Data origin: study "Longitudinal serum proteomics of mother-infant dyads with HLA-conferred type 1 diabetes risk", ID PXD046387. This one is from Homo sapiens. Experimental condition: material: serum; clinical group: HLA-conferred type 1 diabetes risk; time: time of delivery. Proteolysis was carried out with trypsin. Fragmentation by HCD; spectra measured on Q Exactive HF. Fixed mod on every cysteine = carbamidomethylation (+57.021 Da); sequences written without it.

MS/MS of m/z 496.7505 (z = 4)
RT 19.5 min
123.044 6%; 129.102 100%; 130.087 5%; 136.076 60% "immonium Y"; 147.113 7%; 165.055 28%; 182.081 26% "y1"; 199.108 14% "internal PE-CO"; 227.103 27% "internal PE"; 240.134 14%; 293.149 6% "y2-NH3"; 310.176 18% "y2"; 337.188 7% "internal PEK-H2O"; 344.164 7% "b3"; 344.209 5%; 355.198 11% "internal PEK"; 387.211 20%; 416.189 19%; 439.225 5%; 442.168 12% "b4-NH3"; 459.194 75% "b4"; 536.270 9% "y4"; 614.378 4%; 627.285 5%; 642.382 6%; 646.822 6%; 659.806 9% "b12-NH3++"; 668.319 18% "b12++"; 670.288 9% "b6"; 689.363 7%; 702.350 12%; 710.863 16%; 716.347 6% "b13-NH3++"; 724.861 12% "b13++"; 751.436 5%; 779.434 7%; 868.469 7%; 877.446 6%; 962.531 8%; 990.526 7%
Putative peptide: [Carbamyl]-SGRDPNHFRPAGLPEKY
Match confidence: 80%
Observed mass: 1982.973 Da